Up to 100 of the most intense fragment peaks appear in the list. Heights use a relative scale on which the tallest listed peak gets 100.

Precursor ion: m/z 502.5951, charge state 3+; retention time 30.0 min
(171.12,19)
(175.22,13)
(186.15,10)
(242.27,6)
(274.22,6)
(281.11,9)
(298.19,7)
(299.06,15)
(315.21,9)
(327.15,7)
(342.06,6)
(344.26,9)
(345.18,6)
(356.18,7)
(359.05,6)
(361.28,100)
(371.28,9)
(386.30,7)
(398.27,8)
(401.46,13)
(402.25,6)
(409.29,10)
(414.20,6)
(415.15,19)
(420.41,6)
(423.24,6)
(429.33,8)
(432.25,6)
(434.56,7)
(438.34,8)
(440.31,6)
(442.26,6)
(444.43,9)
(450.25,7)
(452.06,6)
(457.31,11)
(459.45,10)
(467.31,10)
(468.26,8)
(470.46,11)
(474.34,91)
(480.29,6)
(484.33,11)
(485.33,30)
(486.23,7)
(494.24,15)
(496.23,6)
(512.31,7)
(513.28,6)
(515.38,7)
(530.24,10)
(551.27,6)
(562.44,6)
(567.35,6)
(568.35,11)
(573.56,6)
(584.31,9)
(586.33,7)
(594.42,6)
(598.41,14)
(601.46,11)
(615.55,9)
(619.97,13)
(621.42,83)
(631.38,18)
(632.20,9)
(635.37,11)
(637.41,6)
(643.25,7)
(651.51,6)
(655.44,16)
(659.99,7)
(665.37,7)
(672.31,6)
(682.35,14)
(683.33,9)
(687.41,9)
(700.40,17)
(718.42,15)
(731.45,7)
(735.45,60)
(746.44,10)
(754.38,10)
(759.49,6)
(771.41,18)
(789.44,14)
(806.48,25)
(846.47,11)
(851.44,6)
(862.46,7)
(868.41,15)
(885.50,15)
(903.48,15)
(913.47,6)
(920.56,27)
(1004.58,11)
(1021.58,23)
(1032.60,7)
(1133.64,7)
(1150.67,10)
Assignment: AVANETNANFISVR
Conf.: 99%
Mods: none
Elemental formula: C64H104N20O22
Mass error: +0.0 ppm
Matched intensity: 52%
Cleavages seen: 12 of 13
Order taken from the database: A1-V2
Labelled peaks:
- y1, 175.22
- y2, 274.22
- y3, 361.28
- y4, 474.34
- y5, 621.42
- y6, 735.45
- y7, 806.48
- y8, 920.56
- y9, 1021.58
- y10, 1150.67
- b2, 171.12
- b3, 242.27
- b4, 356.18
- b5, 485.33
- b6, 586.33
- b7, 700.40
- b8, 771.41
- b8++, 386.30
- b9, 885.50
- b10, 1032.60
- y3-NH3, 344.26
- y7-NH3, 789.44
- y8-NH3, 903.48
- y10-NH3, 1133.64
- b5-H2O, 467.31
- b6-H2O, 568.35
- b7-H2O, 682.35
- y4-NH3 or a5, 457.31
- b5 13C, 486.23

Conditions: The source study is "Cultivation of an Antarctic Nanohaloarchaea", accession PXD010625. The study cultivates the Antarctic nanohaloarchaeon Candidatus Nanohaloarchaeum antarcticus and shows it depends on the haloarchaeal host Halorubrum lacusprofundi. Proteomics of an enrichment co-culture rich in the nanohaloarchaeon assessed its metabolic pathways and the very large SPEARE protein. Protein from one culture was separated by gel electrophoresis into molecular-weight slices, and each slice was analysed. Recorded for this sample: run type: fraction series; organism: Candidatus Nanohaloarchaeum antarcticus with Halorubrum lacusprofundi (enrichment co-culture); material: cells (whole cell protein extract); extract: SDS-PAGE gel slice, in-gel trypsin digest; fraction: gel slice 95-175 kDa. Proteolysis: trypsin. Instrument used: Orbitrap Fusion Lumos. The fragment scans are low resolution (about ±0.5 m/z).